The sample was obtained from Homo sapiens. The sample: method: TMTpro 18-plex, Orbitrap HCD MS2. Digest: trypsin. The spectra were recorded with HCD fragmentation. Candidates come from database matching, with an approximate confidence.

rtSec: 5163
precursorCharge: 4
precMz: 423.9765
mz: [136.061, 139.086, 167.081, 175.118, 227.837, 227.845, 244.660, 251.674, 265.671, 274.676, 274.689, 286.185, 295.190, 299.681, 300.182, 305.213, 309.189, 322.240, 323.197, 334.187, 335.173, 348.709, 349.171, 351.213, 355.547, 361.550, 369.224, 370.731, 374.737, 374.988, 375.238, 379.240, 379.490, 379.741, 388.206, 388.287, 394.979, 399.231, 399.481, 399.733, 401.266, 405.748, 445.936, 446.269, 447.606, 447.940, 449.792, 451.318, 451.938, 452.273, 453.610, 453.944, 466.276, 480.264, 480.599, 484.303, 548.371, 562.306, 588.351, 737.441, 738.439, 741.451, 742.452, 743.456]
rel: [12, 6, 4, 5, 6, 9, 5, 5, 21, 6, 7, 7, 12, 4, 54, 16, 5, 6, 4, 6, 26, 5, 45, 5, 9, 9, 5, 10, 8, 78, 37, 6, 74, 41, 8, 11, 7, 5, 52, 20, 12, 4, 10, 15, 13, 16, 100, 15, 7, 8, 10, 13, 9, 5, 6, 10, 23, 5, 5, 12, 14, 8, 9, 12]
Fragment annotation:
* 451.318 = y1
* 548.371 = y2
* 274.689 = y2^2
* 401.266 = y4^2
* 449.792 = y5^2
* 484.303 = y6-H3PO4^2
* 265.671 = b2-H3PO4^2
* 349.171 = b3-H3PO4^2
* 399.481 = precursor-H3PO4^4
* 351.213 = int(PPR)
* 305.213 = cleaved tag
* 399.733 = precursor-H3PO4^4 isotope
Proposed peptide: (tmtpro)-S(ph)RS(ph)PPRPK(tmtpro)
Match probability: 98%
Alternatives: none found
PTMs: a TMTpro tag on the N-terminus, phosphorylation on S1, phosphorylation on S3 and a TMTpro tag on K8 | Precursor error: -0.1 ppm | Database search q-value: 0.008 | Protein match: Splicing factor Cactin (CACTIN, Q8WUQ7) | Stretches of unproven order: S1-S3, P5-R6